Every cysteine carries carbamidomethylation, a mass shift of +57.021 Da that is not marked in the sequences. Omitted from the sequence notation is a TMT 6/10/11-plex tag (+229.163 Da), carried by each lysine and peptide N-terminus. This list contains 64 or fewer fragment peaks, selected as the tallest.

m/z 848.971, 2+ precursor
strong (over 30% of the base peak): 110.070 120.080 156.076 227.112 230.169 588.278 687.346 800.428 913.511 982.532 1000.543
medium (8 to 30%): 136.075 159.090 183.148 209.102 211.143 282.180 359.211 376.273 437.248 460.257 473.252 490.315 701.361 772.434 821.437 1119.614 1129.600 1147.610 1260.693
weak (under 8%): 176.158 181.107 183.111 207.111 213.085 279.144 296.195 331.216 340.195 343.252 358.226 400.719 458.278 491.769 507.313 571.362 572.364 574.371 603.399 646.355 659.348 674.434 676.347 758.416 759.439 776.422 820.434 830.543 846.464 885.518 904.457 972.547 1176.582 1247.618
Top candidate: QDDVLISFLPLAH (confidence 99%)
Modifications: only the fixed ones
Calculated monoisotopic mass: 1695.9399 Da
Matched intensity: 78%
Bonds covered: 12 of 12
Specificity: one end was not made by the enzyme
Residues whose order the peaks leave open: none
Identified fragments:
156.08  y1+
800.43  b5+
687.35  b4+
588.28  b3+
110.07  imm H
982.53  b7-H2O+
120.08  imm F
230.17  whole tag
227.11  y2+
913.51  b6+
1000.54  b7+
1129.60  b8-H2O+
211.14  LP internal
183.15  LP-CO internal
437.25  y4+
1147.61  b8+
473.25  b2+
209.10  y2-H2O+
282.18  PLA internal
772.43  a5+
1260.69  b9+
1119.61  a8+
358.23  b1+
885.52  a6+
659.35  a4+
340.20  y3+
972.55  a7+

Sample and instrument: For digestion, trypsin was used. Fragmentation type: HCD.